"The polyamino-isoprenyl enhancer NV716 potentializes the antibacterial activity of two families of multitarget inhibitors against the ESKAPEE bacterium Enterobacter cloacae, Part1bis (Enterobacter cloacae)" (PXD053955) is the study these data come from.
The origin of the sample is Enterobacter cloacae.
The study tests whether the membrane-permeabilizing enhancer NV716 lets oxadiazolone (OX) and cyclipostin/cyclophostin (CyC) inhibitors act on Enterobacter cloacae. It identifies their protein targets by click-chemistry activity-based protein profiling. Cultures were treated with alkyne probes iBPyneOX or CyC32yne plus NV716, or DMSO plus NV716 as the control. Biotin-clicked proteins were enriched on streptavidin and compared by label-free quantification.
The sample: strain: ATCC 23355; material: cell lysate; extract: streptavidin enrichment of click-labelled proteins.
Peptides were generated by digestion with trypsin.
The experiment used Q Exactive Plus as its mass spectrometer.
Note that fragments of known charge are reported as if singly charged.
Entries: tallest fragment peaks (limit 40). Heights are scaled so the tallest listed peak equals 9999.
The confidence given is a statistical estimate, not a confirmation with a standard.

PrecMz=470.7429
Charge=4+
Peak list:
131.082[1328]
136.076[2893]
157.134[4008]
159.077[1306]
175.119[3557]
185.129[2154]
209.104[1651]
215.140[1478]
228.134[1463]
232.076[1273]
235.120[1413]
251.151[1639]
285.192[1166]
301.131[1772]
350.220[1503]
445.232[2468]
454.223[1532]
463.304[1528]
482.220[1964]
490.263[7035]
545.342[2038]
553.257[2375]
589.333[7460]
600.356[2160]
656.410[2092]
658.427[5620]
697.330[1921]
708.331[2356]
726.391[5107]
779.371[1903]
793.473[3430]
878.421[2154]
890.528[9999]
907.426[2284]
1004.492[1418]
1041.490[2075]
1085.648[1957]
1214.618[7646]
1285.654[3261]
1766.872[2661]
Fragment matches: 175.12 = y1 +R, 490.26 = y4 +SID, 589.33 = y5 +V, 726.39 = y6 +H, 445.23 = y7^2+ +Y, 1004.49 = y8 +D, 1214.62 = y10 +PL, 1285.65 = y11 +A, 1766.87 = y15, 185.13 = b2 +IA, 157.13 = a2, 209.10 = HA internal, 232.08 = AC[+57.0215] internal, 251.15 = LH internal, 301.13 = YH internal, 482.22 = AC[+57.0215]LH internal, 136.08 = imm(Y)
Candidates:
1. IAC[+57.0215]LHAPLDYHVSIDR 0.99
Mods: carbamidomethylation on C3; Elemental formula: C83H130N24O24S; Theoretical neutral mass: 1878.9411 Da; Explained intensity: 51%; Backbone bonds with an ion: 10 of 15; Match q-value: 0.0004; Precursor neutral mass: 1878.942 Da; Order not fixed by the main ion series: C3-H5, P7-L8, S13-D15